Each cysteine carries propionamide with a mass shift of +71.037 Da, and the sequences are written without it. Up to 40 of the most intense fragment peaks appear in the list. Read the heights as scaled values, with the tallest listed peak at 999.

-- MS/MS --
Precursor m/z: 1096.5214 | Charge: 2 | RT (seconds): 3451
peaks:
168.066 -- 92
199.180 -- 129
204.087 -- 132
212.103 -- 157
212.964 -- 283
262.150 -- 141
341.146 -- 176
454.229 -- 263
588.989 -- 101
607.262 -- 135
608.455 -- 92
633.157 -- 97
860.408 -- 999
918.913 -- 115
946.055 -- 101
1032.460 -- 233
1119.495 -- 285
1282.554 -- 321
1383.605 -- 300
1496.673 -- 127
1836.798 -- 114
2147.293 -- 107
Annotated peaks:
| m/z | ion |
|---|---|
| 262.150 | y2 +SR |
| 607.262 | y5 +ETD |
| 860.408 | y8 +PGV |
| 1032.460 | y10 +GD |
| 1119.495 | y11 +S |
| 1282.554 | y12 +Y |
| 1383.605 | y13 +T |
| 1496.673 | y14 +L |
| 1836.798 | y17 +PNE |
| 918.913 | y17^2+ |
| 199.180 | a2 |
| 212.103 | internal-PN |
| 341.146 | internal-EPN |
| 454.229 | internal-IEPN |
Possible peptides:
1. IIEPNELTYSGDPGVETDSR | probable
PTMs: none
Theoretical neutral mass: 2191.0281 Da
Precursor error: +0.1 ppm
Intensity explained: 78%
Bond coverage: 9 of 19
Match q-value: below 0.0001
Source protein: Xaa-Pro aminopeptidase 1 (XPNPEP1, A0A452DKI9)
Position in protein: 24-43
Order not fixed by the main ion series: I1-E3, P4-E6, G11-D12, P13-V15, E16-D18, S19-R20

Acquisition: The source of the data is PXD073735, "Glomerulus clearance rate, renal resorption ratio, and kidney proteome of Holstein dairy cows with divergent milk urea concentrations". The sample was prepared from Bos taurus. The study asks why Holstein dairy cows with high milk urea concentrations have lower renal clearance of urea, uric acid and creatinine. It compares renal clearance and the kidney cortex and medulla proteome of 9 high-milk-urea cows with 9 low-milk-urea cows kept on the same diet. Conditions of this sample: strain: German Holstein; material: kidney cortex and medulla; medium: total mixed ration, 15% crude protein. The proteins had been digested by trypsin. These spectra were measured on Q Exactive HF.